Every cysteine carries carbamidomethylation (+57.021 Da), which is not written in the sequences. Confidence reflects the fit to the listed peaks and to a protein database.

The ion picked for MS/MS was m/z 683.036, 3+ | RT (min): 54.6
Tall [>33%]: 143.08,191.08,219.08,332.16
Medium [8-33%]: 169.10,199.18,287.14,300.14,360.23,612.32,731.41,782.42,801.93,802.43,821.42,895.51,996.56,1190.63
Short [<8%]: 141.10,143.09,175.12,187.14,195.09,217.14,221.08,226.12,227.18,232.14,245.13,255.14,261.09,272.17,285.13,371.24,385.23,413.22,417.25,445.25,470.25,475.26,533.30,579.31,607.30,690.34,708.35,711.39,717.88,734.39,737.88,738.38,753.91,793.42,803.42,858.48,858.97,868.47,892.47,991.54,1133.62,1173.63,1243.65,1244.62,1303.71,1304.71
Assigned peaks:
360.23	y3
475.26	y4
612.32	y5
711.39	y6
782.42	y7
895.51	y8
996.56	y9
1133.62	y10
1190.63	y11
1303.71	y12
717.88	y13++
801.93	y15++
858.48	y16++
219.08	b2
332.16	b3
445.25	b4
1173.63	y11-NH3
793.42	y15-NH3++
191.08	a2
417.25	a4
141.10	internal-PA-CO
169.10	internal-PA
195.09	internal-GH
199.18	internal-II-CO
217.14	internal-MI-CO
227.18	internal-II
245.13	internal-MI
300.14	internal-PAM
413.22	internal-IPAM
607.30	internal-PAMLGH
802.43	y15++ M+1
858.97	y16++ M+1
1304.71	y12 M+1
Best hit: SMIIPAMLGHTIAVHDGRK, confident, 99%
Elemental formula: C89H151N27O24S2; Calculated monoisotopic mass: 2046.0867 Da; Share of listed intensity explained: 76%; Bond coverage: 14 of 18; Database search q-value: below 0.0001; Measured neutral mass: 2046.086 Da

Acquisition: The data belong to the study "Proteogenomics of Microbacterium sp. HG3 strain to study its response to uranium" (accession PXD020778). Organism(s): Microbacterium sp. Digestion enzyme: trypsin. Data were collected on Q Exactive HF.